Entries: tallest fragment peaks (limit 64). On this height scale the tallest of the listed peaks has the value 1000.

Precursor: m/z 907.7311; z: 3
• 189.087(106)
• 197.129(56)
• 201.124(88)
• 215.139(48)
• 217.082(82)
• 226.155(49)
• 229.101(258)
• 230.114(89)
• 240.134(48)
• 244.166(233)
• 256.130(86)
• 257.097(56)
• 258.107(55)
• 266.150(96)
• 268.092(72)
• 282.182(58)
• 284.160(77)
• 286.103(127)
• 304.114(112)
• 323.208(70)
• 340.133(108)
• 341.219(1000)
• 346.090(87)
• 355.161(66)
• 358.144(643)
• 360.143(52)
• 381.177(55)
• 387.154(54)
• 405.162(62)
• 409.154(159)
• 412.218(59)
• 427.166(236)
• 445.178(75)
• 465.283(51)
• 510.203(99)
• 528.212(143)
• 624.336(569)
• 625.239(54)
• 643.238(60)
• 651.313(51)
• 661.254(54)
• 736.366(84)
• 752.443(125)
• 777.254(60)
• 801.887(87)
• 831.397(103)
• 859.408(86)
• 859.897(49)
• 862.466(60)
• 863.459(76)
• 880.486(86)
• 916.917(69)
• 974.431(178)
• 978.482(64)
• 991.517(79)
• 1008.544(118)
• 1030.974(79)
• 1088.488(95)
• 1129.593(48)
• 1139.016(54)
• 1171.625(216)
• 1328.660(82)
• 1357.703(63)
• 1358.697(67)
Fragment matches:
244.166 → y2+ +PK
341.219 → y3+ +P
624.336 → y6+ +PGE
752.443 → y7+ +K
880.486 → y8+ +Q
1008.544 → y9+ +Q
1171.625 → y10+ +Y
1357.703 → y11+ +W
736.366 → y12++ +N
801.887 → y13++ +M
859.408 → y14++ +D
916.917 → y15++ +D
974.431 → y16++ +D
1030.974 → y17++ +I
1088.488 → y18++ +D
1139.016 → y19++ +T
257.097 → b2+ +C(+39.99)I
358.144 → b3+ +T
445.178 → b4+ +S
661.254 → b6+ +TD
226.155 → y2-H2O+
323.208 → y3-H2O+
862.466 → y8-H2O+
863.459 → y8-NH3+
991.517 → y9-NH3+
340.133 → b3-H2O+
427.166 → b4-H2O+
528.212 → b5-H2O+
643.238 → b6-H2O+
229.101 → a2+
189.087 → TS internal
197.129 → IT-H2O internal
215.139 → IT internal
217.082 → TD internal
286.103 → STD-H2O internal
304.114 → STD internal
346.090 → DDD internal
381.177 → PGEP internal
405.162 → TSTD internal
412.218 → KPGE internal
1358.697 → y11+ isotope
Best hit: C(+39.99)ITSTDIDDDMNWYQQKPGEPPK
Confidence in the match: 0.75
Next best: another sequence or form 0.25

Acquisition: Protease: trypsin. Data were collected with HCD fragmentation on Q Exactive HF.